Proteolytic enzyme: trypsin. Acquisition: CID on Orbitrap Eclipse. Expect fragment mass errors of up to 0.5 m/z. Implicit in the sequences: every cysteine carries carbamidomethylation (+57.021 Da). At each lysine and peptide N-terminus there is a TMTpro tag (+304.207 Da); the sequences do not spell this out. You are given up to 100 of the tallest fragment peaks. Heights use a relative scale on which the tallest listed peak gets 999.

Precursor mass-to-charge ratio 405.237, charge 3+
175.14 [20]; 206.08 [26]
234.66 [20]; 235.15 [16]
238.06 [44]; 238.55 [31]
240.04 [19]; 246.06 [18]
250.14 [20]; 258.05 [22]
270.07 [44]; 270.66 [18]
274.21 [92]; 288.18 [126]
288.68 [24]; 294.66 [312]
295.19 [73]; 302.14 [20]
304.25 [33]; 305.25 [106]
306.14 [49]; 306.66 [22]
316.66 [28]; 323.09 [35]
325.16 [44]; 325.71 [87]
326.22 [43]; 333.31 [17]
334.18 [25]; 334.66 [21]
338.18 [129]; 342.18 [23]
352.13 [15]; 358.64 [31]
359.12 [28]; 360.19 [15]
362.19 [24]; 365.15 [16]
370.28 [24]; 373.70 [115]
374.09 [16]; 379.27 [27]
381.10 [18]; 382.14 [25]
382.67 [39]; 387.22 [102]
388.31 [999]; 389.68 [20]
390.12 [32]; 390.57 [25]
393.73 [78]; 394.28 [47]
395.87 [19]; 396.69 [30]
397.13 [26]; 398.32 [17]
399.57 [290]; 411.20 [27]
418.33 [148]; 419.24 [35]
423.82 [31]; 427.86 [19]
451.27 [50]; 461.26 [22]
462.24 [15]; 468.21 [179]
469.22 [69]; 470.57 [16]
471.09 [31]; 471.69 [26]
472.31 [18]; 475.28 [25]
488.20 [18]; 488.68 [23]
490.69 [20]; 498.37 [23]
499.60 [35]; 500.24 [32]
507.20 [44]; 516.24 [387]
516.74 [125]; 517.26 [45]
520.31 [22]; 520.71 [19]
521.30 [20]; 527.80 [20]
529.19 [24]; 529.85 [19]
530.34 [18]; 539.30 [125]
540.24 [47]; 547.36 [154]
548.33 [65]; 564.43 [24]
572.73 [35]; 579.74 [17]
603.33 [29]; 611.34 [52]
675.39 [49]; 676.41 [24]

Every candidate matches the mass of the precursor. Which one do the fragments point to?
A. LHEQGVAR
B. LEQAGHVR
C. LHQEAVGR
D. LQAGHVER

Final answer: B, LEQAGHVR.

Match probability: 99%
Matched peaks: {"p-H2O+++": 399.57, "y4": 468.21, "b2": 547.36, "b1": 418.33, "b3++": 338.18, "y5": 539.30, "b4++": 373.70, "y2": 274.21, "y4 iso1": 469.22, "b2 iso1": 548.33, "b3": 675.39, "y5 iso1": 540.24, "b1 iso1": 419.24, "y3": 411.20, "b3 iso1": 676.41, "y1": 175.14}